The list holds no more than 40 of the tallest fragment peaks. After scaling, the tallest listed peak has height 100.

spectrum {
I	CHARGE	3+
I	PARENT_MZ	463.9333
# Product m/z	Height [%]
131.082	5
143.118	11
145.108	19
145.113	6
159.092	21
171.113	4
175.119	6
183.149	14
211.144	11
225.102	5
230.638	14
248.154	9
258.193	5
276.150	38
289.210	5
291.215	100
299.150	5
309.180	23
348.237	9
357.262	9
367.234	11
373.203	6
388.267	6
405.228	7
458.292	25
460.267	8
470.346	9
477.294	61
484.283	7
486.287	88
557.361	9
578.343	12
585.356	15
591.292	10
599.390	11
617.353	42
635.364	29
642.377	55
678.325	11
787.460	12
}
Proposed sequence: (itraq4)-LVLELSGEMVR (strong)
Mods: an iTRAQ 4-plex tag on the N-terminus
Formula: C58[13C]3H108N15[15N]O18S
Share of listed intensity explained: 12%
Source protein: NADH dehydrogenase [ubiquinone] iron-sulfur protein 2, mitochondrial (Ndufs2, Q91WD5)
Position in protein: 97-107
Organism: Mus musculus
Precursor neutral mass: 1388.778 Da
Order not fixed by the main ion series: G7-E8, M9-V10
Assigned peaks:
145.11: cleaved tag
175.12: y1
258.19: b1
357.26: b2
405.23: y3
470.35: b3
591.29: y5
599.39: b4
678.33: y6

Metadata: Material from Mus musculus was analysed. Enzyme used for proteolysis: trypsin. The mass spectrometer was Q Exactive.